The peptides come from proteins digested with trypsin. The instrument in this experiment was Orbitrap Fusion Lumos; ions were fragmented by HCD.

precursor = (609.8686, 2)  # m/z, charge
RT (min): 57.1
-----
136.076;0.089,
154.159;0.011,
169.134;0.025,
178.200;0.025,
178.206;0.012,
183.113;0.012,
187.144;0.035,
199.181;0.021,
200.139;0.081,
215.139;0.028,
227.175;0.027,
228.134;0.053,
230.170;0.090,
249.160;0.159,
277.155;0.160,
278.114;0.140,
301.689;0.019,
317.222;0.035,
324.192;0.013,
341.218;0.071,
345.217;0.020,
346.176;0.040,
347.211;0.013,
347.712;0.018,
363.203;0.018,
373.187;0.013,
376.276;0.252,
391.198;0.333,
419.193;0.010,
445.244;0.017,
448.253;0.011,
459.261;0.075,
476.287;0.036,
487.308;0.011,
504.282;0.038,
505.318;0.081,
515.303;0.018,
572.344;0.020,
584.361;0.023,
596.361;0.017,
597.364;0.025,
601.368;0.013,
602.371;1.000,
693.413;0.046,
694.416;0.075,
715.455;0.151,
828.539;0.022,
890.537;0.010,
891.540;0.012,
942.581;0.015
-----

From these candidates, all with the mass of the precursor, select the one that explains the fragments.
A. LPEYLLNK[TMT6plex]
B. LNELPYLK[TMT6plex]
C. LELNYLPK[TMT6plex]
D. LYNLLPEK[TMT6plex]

LYNLLPEK[TMT6plex], choice D.

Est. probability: 99%
Annotated peaks:
- y3, 602.371
- b3, 391.198
- y1, 376.276
- b2, 277.155
- a2, 249.160
- y4, 715.455
- internal YN, 278.114
- intact tag, 230.170
- Imm-Y, 136.076
- y2, 505.318
- internal NL-CO, 200.139
- internal NLL, 341.218
- internal NL, 228.134
- b4, 504.282
- a4, 476.287
- internal LL, 227.175
- y3-H2O, 584.361
- y5, 828.539
- internal LL-CO, 199.181
- a3, 363.203
- y6, 942.581
- b3-H2O, 373.187
- y2-H2O, 487.308